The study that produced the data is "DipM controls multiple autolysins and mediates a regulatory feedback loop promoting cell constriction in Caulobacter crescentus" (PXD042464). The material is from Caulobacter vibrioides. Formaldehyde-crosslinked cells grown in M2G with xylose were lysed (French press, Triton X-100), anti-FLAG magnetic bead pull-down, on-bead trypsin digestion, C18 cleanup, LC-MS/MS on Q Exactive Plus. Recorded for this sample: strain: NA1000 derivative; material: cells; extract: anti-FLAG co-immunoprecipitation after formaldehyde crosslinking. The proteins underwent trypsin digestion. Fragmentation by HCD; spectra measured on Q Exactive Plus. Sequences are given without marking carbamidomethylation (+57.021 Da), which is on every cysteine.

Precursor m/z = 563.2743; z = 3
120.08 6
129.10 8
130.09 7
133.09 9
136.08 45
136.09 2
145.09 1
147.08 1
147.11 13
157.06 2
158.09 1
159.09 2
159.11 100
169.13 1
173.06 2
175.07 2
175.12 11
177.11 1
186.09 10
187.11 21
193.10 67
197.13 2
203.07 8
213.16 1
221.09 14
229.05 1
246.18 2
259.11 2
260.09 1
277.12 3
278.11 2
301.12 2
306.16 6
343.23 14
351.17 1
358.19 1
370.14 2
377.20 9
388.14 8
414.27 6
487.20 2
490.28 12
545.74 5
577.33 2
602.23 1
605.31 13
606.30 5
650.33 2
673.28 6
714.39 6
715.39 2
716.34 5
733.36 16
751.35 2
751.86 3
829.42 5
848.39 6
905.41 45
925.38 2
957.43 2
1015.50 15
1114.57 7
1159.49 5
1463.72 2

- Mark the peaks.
  129.10: y1-H2O; 130.09: y1-NH3; 136.08: immonium Y; 147.11: y1; 158.09: int. GQ-CO; 159.09: immonium W; 159.11: a2; 169.13: int. PV-CO; 173.06: int. DG; 175.07: int. SD-CO; 186.09: int. GQ; 187.11: b2; 197.13: int. PV; 203.07: int. SD; 246.18: y2; 260.09: int. SDG; 301.12: int. DGQ; 343.23: y3; 388.14: int. SDGQ; 414.27: y4; 577.33: y5; 602.23: int. WDHY; 650.33: y11²⁺; 714.39: y6; 751.35: y13²⁺; 751.86: y13²⁺ isotope; 829.42: y7; 1015.50: y8; 1114.57: y9

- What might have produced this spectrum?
  #1 SVSDGQVWDHYAPVK - confident
Probably mixed in: GYGDQDLAMR/2 at m/z 563.25, with 175.12: y1; 221.09: b2; 278.11: b3; 306.16: y2; 377.20: y3; 490.28: y4; 605.31: y5; 733.36: y6; 848.39: y7; 905.41: y8